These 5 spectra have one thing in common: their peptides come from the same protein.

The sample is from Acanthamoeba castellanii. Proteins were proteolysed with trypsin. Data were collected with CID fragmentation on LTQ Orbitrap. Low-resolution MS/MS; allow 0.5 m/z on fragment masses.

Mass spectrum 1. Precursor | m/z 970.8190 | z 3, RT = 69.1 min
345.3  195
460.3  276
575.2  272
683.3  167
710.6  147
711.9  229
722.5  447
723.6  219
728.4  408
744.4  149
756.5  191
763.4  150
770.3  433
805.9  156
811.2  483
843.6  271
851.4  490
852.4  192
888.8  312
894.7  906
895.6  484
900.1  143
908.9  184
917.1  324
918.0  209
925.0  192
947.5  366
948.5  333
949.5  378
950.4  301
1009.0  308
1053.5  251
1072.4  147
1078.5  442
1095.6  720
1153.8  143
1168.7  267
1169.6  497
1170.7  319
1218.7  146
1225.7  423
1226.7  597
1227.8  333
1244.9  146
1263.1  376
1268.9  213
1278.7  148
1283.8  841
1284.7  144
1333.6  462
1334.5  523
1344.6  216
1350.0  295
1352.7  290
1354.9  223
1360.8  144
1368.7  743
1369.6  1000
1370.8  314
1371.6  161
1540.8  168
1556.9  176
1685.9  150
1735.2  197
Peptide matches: {"LVPLDATNAFQLSWEFLNEFDDVAR": "confident"}
Fragment matches: {"y3": 345.3, "y4": 460.3, "b7": 710.6, "y6": 722.5, "y6 isotope": 723.6, "b15^2": 843.6, "y7": 851.4, "y7 isotope": 852.4, "b16^2": 917.1, "y16^2": 1009.0, "y9": 1078.5, "b20^2": 1168.7, "y10": 1225.7, "y21^2": 1244.9, "b12 or b22^2": 1283.8, "b23^2": 1333.6, "y23^2": 1350.0, "b24^2": 1368.7, "y12": 1540.8, "b14": 1556.9, "b15": 1685.9}

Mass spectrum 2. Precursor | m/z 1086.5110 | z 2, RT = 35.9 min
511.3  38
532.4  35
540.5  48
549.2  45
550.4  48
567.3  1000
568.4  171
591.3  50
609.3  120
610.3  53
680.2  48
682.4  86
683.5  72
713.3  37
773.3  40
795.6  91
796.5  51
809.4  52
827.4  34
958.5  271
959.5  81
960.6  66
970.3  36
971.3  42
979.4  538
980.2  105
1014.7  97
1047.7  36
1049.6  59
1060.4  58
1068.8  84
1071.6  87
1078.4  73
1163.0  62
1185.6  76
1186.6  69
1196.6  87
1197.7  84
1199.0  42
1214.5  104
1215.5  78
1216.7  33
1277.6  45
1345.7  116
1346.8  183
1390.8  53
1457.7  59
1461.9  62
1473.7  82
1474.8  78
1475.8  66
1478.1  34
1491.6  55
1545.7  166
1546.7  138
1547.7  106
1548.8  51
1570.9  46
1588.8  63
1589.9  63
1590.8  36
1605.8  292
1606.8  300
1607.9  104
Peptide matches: {"GSAPNTVAEC(cam)NIYLDPHSAR": "confident"}
Fragment matches: {"b6-17": 511.3, "y5-17": 550.4, "y5": 567.3, "y5 isotope": 568.4, "b7-18": 609.3, "y6": 682.4, "y7": 795.6, "y7 isotope": 796.5, "b9-18": 809.4, "b9": 827.4, "y8": 958.5, "y8 isotope": 959.5, "y17^2": 979.4, "y18^2": 1014.7, "y9": 1071.6, "y10": 1185.6, "b12-18": 1196.6, "b12": 1214.5, "b12 isotope": 1215.5, "y11": 1345.7, "y12-17": 1457.7, "b14-17": 1473.7, "y13": 1545.7, "y13 isotope": 1546.7, "b15-17": 1588.8, "b15-17 isotope": 1589.9, "b15": 1605.8, "b15 isotope": 1606.8}

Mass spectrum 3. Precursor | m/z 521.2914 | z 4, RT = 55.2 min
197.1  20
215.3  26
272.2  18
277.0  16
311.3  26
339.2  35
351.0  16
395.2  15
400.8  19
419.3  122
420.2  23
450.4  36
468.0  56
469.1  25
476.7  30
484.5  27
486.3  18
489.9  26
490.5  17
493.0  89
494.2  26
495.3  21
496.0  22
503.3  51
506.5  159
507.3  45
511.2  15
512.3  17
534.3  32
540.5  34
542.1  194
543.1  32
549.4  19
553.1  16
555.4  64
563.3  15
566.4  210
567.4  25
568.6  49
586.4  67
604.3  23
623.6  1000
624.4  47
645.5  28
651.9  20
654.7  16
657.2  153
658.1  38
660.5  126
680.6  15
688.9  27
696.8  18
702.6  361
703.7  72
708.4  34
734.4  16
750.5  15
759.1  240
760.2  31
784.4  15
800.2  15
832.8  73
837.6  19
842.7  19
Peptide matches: {"RITIMGGAVHVPGNLFFPR": "confident"}
Fragment matches: {"y3": 419.3, "y3 isotope": 420.2, "b9^2": 450.4, "b15^3": 506.5, "y4": 566.4, "y4 isotope": 567.4, "b13^2": 645.5, "b14^2": 702.6, "b15^2": 759.1}

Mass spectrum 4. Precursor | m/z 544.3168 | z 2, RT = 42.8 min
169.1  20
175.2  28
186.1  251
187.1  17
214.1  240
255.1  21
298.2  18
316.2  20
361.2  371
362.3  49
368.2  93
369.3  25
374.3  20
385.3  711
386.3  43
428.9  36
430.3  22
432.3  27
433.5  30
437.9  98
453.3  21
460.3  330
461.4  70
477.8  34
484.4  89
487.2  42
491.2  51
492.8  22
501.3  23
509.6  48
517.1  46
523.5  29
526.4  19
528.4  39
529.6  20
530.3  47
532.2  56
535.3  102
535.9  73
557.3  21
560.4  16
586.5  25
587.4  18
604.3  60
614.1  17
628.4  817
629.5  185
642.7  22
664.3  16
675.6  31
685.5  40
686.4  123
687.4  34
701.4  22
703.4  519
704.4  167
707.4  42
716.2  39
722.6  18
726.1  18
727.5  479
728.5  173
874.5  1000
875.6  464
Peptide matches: {"NVFVSGVPIR": "confident"}
Fragment matches: {"y1": 175.2, "a2": 186.1, "b2": 214.1, "b3": 361.2, "b3 isotope": 362.3, "y3-17": 368.2, "y3-17 isotope": 369.3, "y3": 385.3, "y3 isotope": 386.3, "a4": 432.3, "y8^2": 437.9, "b4": 460.3, "b4 isotope": 461.4, "y4": 484.4, "b5-17": 530.3, "p-18^2": 535.3, "b6": 604.3, "y6": 628.4, "y6 isotope": 629.5, "b7-17": 686.4, "b7-17 isotope": 687.4, "b7": 703.4, "b7 isotope": 704.4, "y7": 727.5, "y7 isotope": 728.5, "y8": 874.5, "y8 isotope": 875.6}

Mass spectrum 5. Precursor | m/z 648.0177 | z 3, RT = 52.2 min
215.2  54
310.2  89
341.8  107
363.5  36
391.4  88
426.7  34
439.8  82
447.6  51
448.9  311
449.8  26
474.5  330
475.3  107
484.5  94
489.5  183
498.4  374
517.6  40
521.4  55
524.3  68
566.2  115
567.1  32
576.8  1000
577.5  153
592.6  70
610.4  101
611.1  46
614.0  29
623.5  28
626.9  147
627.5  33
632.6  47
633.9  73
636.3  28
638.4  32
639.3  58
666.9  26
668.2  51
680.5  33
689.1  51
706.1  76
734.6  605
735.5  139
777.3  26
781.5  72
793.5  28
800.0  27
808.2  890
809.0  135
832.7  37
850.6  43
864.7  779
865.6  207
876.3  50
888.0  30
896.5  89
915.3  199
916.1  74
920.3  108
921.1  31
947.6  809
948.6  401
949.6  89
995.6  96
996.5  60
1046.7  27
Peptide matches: {"ITIM(ox)GGAVHVPGNLFFPR": "confident"}
Fragment matches: {"b2": 215.2, "b3-18": 310.2, "b9-18^2": 439.8, "b9^2": 448.9, "y8^2": 474.5, "b10-18^2": 489.5, "b10^2": 498.4, "y4": 566.2, "y4 isotope": 567.1, "y16^3": 576.8, "y10^2": 592.6, "y17^3": 610.4, "b14^2": 689.1, "y13^2": 706.1, "y14^2": 734.6, "y6": 793.5, "y15^2": 808.2, "y7": 850.6, "y16^2": 864.7, "b9": 896.5, "y17^2": 915.3, "y8": 947.6, "y8 isotope": 948.6, "b10": 995.6, "b10 isotope": 996.5, "y9": 1046.7}

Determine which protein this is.
Inosineuridine preferring nucleoside hydrolase family protein (ACA1_101060, L8GG65).

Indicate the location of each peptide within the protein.
RITIMGGAVHVPGNLFFPR (172-190), ITIMGGAVHVPGNLFFPR (173-190), GSAPNTVAECNIYLDPHSAR (191-210), NVFVSGVPIR (211-220), LVPLDATNAFQLSWEFLNEFDDVAR (221-245).

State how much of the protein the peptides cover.
74/340 residues (22%).